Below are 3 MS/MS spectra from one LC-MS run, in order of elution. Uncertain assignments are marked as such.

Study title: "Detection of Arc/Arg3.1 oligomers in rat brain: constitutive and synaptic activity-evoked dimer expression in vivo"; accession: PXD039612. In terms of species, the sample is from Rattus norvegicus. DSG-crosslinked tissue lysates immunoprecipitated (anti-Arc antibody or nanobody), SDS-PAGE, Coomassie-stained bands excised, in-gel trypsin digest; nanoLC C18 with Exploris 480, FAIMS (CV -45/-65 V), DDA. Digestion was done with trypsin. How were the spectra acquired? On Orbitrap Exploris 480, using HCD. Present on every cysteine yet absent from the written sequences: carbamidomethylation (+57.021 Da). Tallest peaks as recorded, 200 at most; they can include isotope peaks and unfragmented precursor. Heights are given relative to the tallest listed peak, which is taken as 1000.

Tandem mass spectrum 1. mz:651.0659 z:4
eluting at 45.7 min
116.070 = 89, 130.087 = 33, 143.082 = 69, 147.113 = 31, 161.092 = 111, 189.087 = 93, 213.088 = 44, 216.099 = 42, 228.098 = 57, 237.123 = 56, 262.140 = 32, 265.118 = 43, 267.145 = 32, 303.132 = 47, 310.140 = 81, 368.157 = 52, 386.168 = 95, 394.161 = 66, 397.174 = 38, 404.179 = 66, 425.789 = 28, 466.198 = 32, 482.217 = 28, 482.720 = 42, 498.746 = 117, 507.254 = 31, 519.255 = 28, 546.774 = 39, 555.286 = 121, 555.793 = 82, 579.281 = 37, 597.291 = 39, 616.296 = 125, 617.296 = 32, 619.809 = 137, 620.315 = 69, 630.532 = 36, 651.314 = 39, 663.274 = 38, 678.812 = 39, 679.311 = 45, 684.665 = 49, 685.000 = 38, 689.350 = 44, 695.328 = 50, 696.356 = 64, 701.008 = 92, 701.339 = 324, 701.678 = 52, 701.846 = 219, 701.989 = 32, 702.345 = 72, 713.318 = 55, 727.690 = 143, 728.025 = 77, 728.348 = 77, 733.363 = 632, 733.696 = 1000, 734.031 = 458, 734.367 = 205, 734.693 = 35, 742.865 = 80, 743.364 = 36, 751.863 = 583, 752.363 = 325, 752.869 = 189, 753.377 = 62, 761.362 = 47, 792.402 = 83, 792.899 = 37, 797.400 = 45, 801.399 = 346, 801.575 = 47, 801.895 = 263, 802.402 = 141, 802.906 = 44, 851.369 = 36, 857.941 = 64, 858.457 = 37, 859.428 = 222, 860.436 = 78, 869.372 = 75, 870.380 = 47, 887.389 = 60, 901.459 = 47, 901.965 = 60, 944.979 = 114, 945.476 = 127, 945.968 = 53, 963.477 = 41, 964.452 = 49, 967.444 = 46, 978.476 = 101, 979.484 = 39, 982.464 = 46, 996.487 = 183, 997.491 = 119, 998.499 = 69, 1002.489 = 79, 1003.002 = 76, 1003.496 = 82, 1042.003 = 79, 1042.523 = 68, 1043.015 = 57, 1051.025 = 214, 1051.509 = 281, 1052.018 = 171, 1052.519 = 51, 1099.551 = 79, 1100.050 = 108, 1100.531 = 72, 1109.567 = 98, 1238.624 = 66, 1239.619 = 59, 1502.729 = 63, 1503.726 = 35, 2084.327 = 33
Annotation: 733.696 is y19+++ iso1, 733.363 is y19+++, 751.863 is y12++, 734.031 is y19+++ iso2, 801.399 is y13++, 752.363 is y12++ iso1, 701.339 is y11++, 801.895 is y13++ iso1, 859.428 is y7, 701.846 is y11++ iso1, 1051.025 is y18++, 734.367 is y19+++ iso3, 752.869 is y12++ iso2, 996.487 is y8, 802.402 is y13++ iso2, 619.809 is y10++, 945.476 is y16++ iso1, 616.296 is y5, 555.286 is y9++, 997.491 is y8 iso1, 498.746 is y8++, 944.979 is y16++, 161.092 is a2, 1100.050 is y19++ iso1, 978.476 is y8-H2O, 1109.567 is y9, 386.168 is b5-H2O, 189.087 is b2, 701.008 is y18+++, 792.402 is y13-H2O++, 555.793 is y9++ iso1, 310.140 is internal PPD, 742.865 is y12-H2O++, 1099.551 is y19++, 1002.489 is y17++, 1042.003 is b20++, 860.436 is y7 iso1, 869.372 is b10-H2O, 702.345 is y11++ iso2, 620.315 is y10++ iso1, 998.499 is y8 iso2, 404.179 is b5, 1238.624 is y10, 394.161 is internal TYE, 857.941 is y14++, 1502.729 is y12, 753.377 is y12++ iso3, 887.389 is b10, 901.965 is y15++ iso1, 1239.619 is y10 iso1, 228.098 is b3-H2O, 237.123 is internal TY-CO, 713.318 is b8, 870.380 is b10-H2O iso1, 303.132 is b4, 901.459 is y15++, 982.464 is b11-H2O, 213.088 is internal PD, 802.906 is y13++ iso3, 265.118 is internal TY, 216.099 is internal TGG, 597.291 is internal PPDSSL, 546.774 is y9-NH3++, 979.484 is y8-H2O iso1, 397.174 is internal PPDS, 792.899 is y13-H2O++ iso1, 743.364 is y12-H2O++ iso1, 1503.726 is y12 iso1, 130.087 is y1-NH3, 262.140 is y2, 617.296 is y5 iso1, 147.113 is y1
Leading candidate: STGGTPPDSSLVTYELHSRPEQDK
Probability correct: 99%
PTMs: none; Monoisotopic mass: 2600.2354 Da; Share of listed intensity explained: 78%; From protein: Dynactin subunit 2 (Dctn2, Q6AYH5); Taxon: Rattus norvegicus

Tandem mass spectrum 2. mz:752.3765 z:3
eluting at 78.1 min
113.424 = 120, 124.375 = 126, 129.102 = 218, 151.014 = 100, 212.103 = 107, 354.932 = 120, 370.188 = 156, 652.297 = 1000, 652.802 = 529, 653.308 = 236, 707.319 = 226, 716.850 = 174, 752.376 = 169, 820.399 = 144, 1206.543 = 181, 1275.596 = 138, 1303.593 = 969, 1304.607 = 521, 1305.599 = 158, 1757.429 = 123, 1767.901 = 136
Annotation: 652.297 is y11++, 1303.593 is y11, 652.802 is y11++ iso1, 1304.607 is y11 iso1, 653.308 is y11++ iso2, 1206.543 is y10, 752.376 is prec+++, 212.103 is b3
Leading candidate: GGPWEVVVKPPNSDDEFLNR
Probability correct: 60%

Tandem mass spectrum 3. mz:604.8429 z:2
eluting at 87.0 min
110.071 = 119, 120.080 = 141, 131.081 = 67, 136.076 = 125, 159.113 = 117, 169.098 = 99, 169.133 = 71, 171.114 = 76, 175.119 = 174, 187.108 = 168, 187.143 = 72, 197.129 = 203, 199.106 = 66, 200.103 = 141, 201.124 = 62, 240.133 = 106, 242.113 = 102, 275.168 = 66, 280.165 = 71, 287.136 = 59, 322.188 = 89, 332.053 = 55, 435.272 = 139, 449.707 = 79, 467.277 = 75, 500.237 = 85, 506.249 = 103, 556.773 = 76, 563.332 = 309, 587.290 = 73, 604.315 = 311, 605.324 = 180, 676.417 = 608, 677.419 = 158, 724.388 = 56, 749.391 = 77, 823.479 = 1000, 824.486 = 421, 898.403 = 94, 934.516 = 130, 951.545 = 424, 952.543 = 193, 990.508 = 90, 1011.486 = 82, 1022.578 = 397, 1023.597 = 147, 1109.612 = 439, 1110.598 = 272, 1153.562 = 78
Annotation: 823.479 is y6, 676.417 is y5, 1109.612 is y9, 951.545 is y7, 824.486 is y6 iso1, 1022.578 is y8, 563.332 is y4, 952.543 is y7 iso1, 175.119 is y1, 187.108 is b2, 677.419 is y5 iso1, 200.103 is internal AQ, 120.080 is immonium F, 435.272 is y3, 934.516 is y7-NH3, 159.113 is a2, 240.133 is b3-H2O, 169.098 is b2-H2O, 322.188 is y2, 287.136 is internal SAQ
Leading candidate: VSAQFLQLFR
Probability correct: 99%
PTMs: none; Monoisotopic mass: 1207.6713 Da; Share of listed intensity explained: 64%; From protein: Methionine--tRNA ligase, mitochondrial (Mars2, D4A9V7); Taxon: Rattus norvegicus